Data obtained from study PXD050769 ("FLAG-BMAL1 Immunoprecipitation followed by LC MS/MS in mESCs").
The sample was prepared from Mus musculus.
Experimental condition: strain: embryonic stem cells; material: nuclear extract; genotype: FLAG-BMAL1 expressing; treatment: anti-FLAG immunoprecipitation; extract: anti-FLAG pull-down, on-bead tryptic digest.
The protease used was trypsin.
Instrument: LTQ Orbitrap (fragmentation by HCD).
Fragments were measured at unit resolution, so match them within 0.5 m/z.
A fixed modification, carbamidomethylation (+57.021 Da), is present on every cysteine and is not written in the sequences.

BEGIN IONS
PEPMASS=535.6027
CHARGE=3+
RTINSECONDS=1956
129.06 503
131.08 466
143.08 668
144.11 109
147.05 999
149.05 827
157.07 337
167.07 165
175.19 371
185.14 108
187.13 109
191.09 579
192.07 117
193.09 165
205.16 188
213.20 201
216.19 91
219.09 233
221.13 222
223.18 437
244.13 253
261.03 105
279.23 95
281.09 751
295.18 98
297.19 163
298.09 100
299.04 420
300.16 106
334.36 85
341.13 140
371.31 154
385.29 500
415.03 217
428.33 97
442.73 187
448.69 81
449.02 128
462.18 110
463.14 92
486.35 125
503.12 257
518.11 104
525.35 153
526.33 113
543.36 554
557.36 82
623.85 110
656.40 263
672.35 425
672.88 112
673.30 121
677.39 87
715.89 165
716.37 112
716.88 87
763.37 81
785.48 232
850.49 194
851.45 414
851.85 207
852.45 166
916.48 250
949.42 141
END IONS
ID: SSSPDSKMELGTPLR (prob. 99%)
Modified residues: none; Formula: C66H113N19O25S; Monoisotopic mass: 1603.7876 Da; Precursor mass error: -0.8 ppm; Bonds covered: 9 of 14; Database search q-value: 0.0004; Species: Mus musculus; Order not fixed by the main ion series: D5-K7, P13-L14
Fragment matches: 147.05 a2; 543.36 y5; 385.29 y3; 672.35 y12++; 175.19 y1; 157.07 b2-H2O or y1-H2O; 656.40 y6; 244.13 b3-H2O; 916.48 y8; 785.48 y7; 715.89 b14++ or y13++; 525.35 y5-H2O; 949.42 b9; 341.13 b4-H2O; 486.35 y4; 623.85 y11++